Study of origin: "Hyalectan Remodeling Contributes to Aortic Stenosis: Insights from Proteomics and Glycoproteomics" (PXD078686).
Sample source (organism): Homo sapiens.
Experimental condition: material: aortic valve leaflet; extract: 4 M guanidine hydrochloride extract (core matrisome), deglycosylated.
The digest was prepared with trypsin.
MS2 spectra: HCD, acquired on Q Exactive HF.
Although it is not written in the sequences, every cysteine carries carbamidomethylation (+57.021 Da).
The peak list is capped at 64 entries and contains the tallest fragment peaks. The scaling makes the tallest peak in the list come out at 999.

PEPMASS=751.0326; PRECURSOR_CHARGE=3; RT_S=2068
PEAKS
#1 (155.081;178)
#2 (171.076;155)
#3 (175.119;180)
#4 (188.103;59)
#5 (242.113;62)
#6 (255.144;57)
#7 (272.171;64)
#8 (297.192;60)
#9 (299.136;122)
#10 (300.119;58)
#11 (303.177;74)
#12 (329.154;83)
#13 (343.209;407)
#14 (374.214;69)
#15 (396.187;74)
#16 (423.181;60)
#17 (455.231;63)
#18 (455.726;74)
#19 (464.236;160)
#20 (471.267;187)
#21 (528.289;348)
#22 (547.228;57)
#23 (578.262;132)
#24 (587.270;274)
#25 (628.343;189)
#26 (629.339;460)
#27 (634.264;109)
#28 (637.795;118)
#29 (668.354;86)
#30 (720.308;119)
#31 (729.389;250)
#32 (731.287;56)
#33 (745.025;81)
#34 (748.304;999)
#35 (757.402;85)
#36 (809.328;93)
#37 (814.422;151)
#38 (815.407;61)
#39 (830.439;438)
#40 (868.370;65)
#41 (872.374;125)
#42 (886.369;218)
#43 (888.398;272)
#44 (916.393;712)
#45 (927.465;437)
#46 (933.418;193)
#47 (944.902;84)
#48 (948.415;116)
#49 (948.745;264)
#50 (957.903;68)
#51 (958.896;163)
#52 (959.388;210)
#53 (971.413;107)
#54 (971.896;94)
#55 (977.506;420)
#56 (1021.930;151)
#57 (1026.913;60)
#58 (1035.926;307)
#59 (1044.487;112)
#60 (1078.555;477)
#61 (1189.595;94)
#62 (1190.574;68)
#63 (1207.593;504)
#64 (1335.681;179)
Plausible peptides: {"RGDMSSNPAKETFTTGLDAPR": "firm, 99%"}
Modified residues: none
Chemical formula: C93H151N29O34S
Theoretical neutral mass: 2250.0699 Da
Precursor error: +2.7 ppm
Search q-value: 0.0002
From protein: Tenascin (TNC, P24821)
Residues: 877-897
Taxon: Homo sapiens
Precursor neutral mass: 2250.076 Da
Stretches of unproven order: R1-D3, M4-S5, G16-D18
Marked peaks:
y1	175.119
y2	272.171
y3	343.209
y6	628.343
y7	729.389
y8	830.439
y9	977.506
y10	1078.555
y11	1207.593
y12	1335.681
y12++	668.354
b3	329.154
b5	547.228
b6	634.264
b7	748.304
b8++	423.181
b9	916.393
b10	1044.487
b11++	587.270
b12++	637.795
y2-NH3	255.144
y11-H2O	1189.595
y11-NH3	1190.574
b7-NH3	731.287
b11-H2O++	578.262
a7	720.308
a9	888.398
p-H2O+++	745.025
PAK internal	297.192
SNP internal	299.136